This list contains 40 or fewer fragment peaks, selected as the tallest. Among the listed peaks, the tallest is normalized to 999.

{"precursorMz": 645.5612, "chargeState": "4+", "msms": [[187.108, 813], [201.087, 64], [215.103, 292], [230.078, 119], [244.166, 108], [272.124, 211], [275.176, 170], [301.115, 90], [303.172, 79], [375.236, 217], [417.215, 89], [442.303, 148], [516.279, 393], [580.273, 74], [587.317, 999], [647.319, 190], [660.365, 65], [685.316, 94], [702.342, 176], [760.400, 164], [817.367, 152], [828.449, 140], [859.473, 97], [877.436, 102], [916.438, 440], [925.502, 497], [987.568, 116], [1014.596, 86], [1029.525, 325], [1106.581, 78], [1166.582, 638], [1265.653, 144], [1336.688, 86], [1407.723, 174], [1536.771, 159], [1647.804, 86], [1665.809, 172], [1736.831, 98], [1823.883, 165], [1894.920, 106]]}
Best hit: DVGIDGGAASAEEAAVHIVDDPDLSR
Confidence: 0.99
Precursor mass error: +0.4 ppm
Matched intensity: 68%
Cleavages seen: 16 of 25
Organism: Streptomyces rimosus
Precursor neutral mass: 2578.216 Da
Residues whose order the peaks leave open: D1-V2, I4-A8, S10-A11, P22-D23, L24-R26
Explained peaks:
- a2, 187.108
- internal AE, 201.087
- b2, 215.103
- internal DGG, 230.078
- b3, 272.124
- internal DGGA, 301.115
- y3, 375.236
- y5, 587.317
- b8, 685.316
- y6, 702.342
- y7, 817.367
- y8, 916.438
- y9, 1029.525
- y10, 1166.582
- y11, 1265.653
- y12, 1336.688
- y13, 1407.723
- y14, 1536.771
- y15-H2O, 1647.804
- y15, 1665.809
- y17, 1823.883
- y18, 1894.920

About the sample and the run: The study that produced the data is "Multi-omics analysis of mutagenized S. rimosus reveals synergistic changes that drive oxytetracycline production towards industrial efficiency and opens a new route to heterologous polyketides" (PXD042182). Material from Streptomyces rimosus subsp. rimosus was analysed. Experimental condition: material: cells. Proteins were cut into peptides with trypsin. Spectra from Q Exactive HF. Multiply charged fragments may be listed at their singly charged m/z, since the data were charge-deconvoluted.